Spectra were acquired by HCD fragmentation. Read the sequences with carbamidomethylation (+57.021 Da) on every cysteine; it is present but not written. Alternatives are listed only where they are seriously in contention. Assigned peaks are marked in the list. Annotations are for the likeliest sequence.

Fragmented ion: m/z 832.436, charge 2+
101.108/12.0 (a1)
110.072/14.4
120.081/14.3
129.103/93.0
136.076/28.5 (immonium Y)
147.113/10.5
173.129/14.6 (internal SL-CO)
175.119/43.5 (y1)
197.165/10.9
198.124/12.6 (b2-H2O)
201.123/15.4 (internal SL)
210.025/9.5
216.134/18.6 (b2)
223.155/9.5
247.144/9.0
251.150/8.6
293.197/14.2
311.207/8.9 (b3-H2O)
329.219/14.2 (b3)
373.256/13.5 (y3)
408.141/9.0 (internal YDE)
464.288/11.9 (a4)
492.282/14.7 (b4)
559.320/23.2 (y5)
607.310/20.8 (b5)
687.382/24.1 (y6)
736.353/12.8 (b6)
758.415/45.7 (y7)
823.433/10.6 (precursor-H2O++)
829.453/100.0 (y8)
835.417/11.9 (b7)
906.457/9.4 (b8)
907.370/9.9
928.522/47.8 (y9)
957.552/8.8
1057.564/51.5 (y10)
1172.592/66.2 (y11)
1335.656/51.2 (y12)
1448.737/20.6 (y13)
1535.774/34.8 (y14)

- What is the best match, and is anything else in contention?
  KSLYDEVAAQGEVVR (prob. 0.99)

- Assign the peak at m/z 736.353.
  The signal at m/z 736.353 corresponds to b6, namely the first 6 residues (KSLYDE), charge 1+.

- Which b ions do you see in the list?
  b2, b3, b4, b5, b6, b7 and b8.

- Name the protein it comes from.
  Bifunctional glutamate/proline--tRNA ligase (EPRS1, P07814), residues 824 to 838.